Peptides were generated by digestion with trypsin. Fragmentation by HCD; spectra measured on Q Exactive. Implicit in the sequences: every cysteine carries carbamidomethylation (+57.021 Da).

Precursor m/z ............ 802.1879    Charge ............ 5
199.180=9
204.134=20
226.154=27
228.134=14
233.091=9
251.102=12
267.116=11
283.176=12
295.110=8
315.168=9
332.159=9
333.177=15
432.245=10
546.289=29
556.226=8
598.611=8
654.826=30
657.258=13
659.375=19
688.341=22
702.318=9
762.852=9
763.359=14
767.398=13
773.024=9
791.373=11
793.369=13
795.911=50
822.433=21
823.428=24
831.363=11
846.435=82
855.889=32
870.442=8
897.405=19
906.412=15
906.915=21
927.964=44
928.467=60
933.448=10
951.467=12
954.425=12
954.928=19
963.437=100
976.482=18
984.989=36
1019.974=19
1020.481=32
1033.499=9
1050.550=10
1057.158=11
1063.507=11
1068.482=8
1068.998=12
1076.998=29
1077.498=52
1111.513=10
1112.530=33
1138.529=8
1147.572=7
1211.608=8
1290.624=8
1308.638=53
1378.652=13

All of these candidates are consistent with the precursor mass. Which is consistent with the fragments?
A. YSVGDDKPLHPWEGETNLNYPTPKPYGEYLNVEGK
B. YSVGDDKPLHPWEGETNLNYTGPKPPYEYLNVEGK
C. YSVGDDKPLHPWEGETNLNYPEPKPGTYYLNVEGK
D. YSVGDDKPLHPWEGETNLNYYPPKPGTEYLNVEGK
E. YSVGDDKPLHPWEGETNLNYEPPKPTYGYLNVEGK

Answer: B
Matched b and y ion counts: 20 for A, 24 for B, 19 for C, 20 for D and 19 for E.

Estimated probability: 0.99
Annotated peaks:
204.13,y2
226.15,KP internal
228.13,NL internal
233.09,b2-H2O
251.10,b2
283.18,GPK internal
315.17,y3-H2O
332.16,b3-H2O
333.18,y3
432.25,y4
546.29,y5
654.83,y11++
659.38,y6
762.85,b13++
763.36,b13++ isotope
767.40,y13++
791.37,b14++
795.91,y14++
822.43,y7
846.44,y15++
855.89,b15++
897.41,b16-H2O++
906.41,b16++
906.92,b16++ isotope
927.96,y16++
928.47,y16++ isotope
933.45,y24+++
951.47,y8
954.43,b17-H2O++
954.93,b17-NH3++
963.44,b17++
976.48,y17-NH3++
984.99,y17++
1019.97,b18++
1020.48,b18++ isotope
1068.48,b19-NH3++
1077.00,b19++
1077.50,b19++ isotope
1112.53,b10
1290.62,y11-H2O
1308.64,y11
1378.65,b12-NH3